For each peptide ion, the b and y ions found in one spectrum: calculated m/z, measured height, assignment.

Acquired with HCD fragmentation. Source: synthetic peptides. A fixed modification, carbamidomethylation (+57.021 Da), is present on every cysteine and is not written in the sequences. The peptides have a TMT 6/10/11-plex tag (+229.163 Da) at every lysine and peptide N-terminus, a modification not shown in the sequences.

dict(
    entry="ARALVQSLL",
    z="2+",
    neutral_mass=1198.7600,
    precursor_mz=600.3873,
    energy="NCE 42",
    mz=[132.102, 245.186, 301.207, 321.218, 370.753, 434.782, 457.308, 478.298, 528.346, 534.840, 641.430, 740.498, 868.557, 955.589],
    intensity=[18, 12, 4, 17, 24, 100, 7, 76, 5, 14, 15, 25, 18, 21],
    annotation=["y1", "y2", "b1", "b4++", "b5++", "b6++", "b2", "b7++", "b3", "b8++", "b4", "b5", "b6", "b7"]
)

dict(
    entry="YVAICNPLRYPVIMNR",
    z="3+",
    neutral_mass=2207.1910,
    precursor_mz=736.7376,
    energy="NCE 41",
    mz=[175.119, 289.162, 393.234, 420.202, 492.302, 533.286, 563.339, 629.858, 632.355, 658.871, 676.423, 729.408, 740.403, 788.929, 823.437, 836.454, 838.463, 858.955, 892.471, 895.005, 908.490, 950.497, 960.526, 1017.547, 1161.656],
    intensity=[64, 9, 51, 12, 47, 16, 100, 11, 8, 40, 70, 94, 30, 19, 10, 37, 59, 24, 63, 11, 24, 49, 6, 19, 6],
    annotation=["y1", "y2", "b1", "y3", "b2", "y4", "b3", "y10++", "y5", "b9++", "b4", "y6", "b10++", "b11++", "y13++", "b5", "b12++", "y14++", "y7", "b13++", "y15++", "b6", "b14++", "b15++", "y9"]
)

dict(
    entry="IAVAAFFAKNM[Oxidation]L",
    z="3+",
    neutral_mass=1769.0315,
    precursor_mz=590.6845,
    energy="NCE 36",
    mz=[279.137, 343.254, 393.180, 414.291, 513.360, 584.397, 655.434, 689.437, 746.458, 750.438, 802.502, 821.475, 968.544, 1115.612],
    intensity=[6, 7, 7, 11, 23, 53, 100, 24, 14, 11, 49, 13, 8, 3],
    annotation=["y2", "b1", "y3", "b2", "b3", "b4", "b5", "b9++", "b10++", "y4", "b6", "y5", "y6", "y7"]
)

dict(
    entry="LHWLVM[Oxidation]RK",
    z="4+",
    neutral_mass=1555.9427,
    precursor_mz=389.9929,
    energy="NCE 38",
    mz=[240.660, 266.692, 333.700, 340.210, 343.254, 376.276, 389.744, 390.242, 439.776, 446.286, 480.313, 539.326, 666.393],
    intensity=[11, 4, 21, 2, 100, 14, 5, 8, 1, 10, 71, 3, 4],
    annotation=["b2++", "y2++", "b3++", "y3++", "b1", "y1", "y4++", "b4++", "b5++", "y5++", "b2", "y6++", "b3"]
)

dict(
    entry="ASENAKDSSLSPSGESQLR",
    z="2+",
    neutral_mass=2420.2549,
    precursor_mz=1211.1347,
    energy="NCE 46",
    mz=[175.119, 288.203, 301.207, 388.239, 416.262, 503.294, 517.282, 631.325, 632.336, 674.859, 689.358, 702.362, 731.401, 873.442, 960.474, 1017.519, 1059.620, 1160.591, 1174.647, 1247.623],
    intensity=[100, 17, 91, 50, 10, 49, 61, 71, 28, 5, 11, 22, 5, 19, 7, 10, 5, 5, 16, 21],
    annotation=["y1", "y2", "b1", "b2", "y3", "y4", "b3", "b4", "y5", "b9++", "y6", "b5", "b10++", "y8", "y9", "y17++", "b6", "y11", "b7", "y12"]
)

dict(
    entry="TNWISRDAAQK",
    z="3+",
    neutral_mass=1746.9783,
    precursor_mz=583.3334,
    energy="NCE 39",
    mz=[252.671, 323.708, 331.218, 376.276, 445.261, 459.272, 494.282, 502.788, 504.334, 551.796, 559.330, 575.371, 587.314, 622.833, 631.340, 646.409, 652.370, 686.862, 709.391, 744.424, 761.435, 831.456, 987.557, 1004.569, 1102.584, 1244.658],
    intensity=[3, 1, 29, 79, 57, 6, 22, 22, 60, 75, 13, 59, 12, 9, 100, 59, 19, 21, 25, 54, 41, 13, 22, 3, 3, 3],
    annotation=["y2++", "y4++", "b1", "y1", "b2", "y6++", "b6++", "y7++", "y2", "b7++", "y8++", "y3", "b8++", "b9++", "b3", "y4", "y9++", "b10++", "y10++", "b4", "y5", "b5", "b6", "y7", "b7", "b9"]
)

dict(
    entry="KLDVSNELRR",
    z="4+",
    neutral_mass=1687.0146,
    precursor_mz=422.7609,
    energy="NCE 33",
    mz=[175.119, 222.656, 294.218, 331.220, 350.760, 387.714, 408.273, 437.249, 444.304, 457.807, 494.762, 501.323, 505.308, 551.304, 558.345, 622.866, 679.408, 687.390, 774.422],
    intensity=[28, 77, 9, 3, 4, 3, 100, 50, 4, 18, 4, 18, 18, 9, 30, 39, 4, 10, 3],
    annotation=["y1", "y3++", "b1++", "y2", "b2++", "y6++", "b3++", "y7++", "y3", "b4++", "y8++", "b5++", "b9+++", "y9++", "b6++", "b7++", "b8++", "y5", "y6"]
)

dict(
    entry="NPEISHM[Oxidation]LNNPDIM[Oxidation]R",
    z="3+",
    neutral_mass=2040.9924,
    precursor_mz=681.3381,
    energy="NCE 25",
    mz=[175.119, 322.154, 344.213, 435.238, 454.245, 527.763, 550.265, 568.265, 570.308, 584.305, 636.795, 641.327, 647.318, 680.311, 683.393, 698.348, 736.853, 746.874, 761.361, 770.425, 804.388, 849.901, 860.930, 875.404, 907.484, 934.448, 988.488, 1054.519, 1135.523],
    intensity=[8, 4, 10, 29, 53, 100, 2, 9, 23, 48, 22, 41, 49, 9, 16, 68, 9, 3, 23, 37, 37, 6, 7, 35, 13, 7, 36, 2, 16],
    annotation=["y1", "y2", "b1", "y3", "b6++", "b7++", "y4", "y9++", "b3", "b8++", "y10++", "b9++", "y5", "y11++", "b4", "b10++", "y12++", "b11++", "y6", "b5", "b12++", "y14++", "b13++", "y7", "b6", "b14++", "y8", "b7", "y9"]
)

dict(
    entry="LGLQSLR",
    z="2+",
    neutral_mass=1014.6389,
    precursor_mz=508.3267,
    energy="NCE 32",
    mz=[175.119, 288.203, 343.254, 375.235, 400.276, 503.294, 513.360, 616.378, 641.418, 673.399, 728.450, 841.534],
    intensity=[100, 8, 28, 6, 16, 6, 37, 7, 53, 62, 82, 38],
    annotation=["y1", "y2", "b1", "y3", "b2", "y4", "b3", "y5", "b4", "y6", "b5", "b6"]
)